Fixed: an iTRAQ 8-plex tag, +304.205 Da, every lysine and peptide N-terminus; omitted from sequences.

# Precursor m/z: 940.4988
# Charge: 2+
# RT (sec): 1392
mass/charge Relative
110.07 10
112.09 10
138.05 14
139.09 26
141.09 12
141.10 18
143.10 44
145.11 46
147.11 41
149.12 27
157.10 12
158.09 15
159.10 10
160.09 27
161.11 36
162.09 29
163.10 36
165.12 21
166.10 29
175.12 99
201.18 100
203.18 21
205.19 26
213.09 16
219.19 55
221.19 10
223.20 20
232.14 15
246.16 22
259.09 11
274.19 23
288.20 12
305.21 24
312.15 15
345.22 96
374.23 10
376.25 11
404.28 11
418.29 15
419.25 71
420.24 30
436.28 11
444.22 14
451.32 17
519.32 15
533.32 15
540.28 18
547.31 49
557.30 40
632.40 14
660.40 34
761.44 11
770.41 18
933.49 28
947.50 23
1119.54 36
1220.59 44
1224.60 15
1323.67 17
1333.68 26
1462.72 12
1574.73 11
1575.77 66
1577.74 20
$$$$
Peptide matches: {"NQLTGEYGGVPDVAR": "90%"}
PTMs: only the fixed ones; Elemental formula: C74[13C]7H130N23[15N]O27; Precursor mass error: +4.7 ppm; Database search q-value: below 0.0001; Source protein: Aconitate hydratase, mitochondrial (A0A3Q1EXI7); Location: 634-648; Measured neutral mass: 1878.983 Da; Order not shown by the fragments: G5-E6, P11-D12
Fragment ions: 112.09 [R-NH3 immonium], 158.09 [y(1)-NH3], 175.12 [y(1)], 246.16 [y(2)], 312.15 [internal VPD], 345.22 [y(3)], 419.25 [b(1)], 519.32 [a(2)], 540.28 [y(5)-NH3], 547.31 [b(2)], 557.30 [y(5)], 632.40 [a(3)], 660.40 [b(3)], 761.44 [b(4)], 770.41 [y(8)], 933.49 [y(9)], 947.50 [b(6)], 1119.54 [y(11)], 1220.59 [y(12)], 1224.60 [b(9)], 1323.67 [b(10)], 1333.68 [y(13)]

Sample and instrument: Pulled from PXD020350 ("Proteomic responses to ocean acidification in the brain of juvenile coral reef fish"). This one is from Acanthochromis polyacanthus. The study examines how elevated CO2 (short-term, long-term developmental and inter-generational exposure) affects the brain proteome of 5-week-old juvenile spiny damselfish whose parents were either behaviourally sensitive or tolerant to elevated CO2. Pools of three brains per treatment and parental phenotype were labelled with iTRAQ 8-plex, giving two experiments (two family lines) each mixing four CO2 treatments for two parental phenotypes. Sample conditions: material: whole brain; time: juvenile, 5 weeks old; extract: protein, tryptic peptides, SCX fractionated; mixed channels: control and elevated CO2 (short-term, long-term, inter-generational) for sensitive and tolerant parental phenotypes. Digestion: trypsin. Instrument = Q Exactive HF.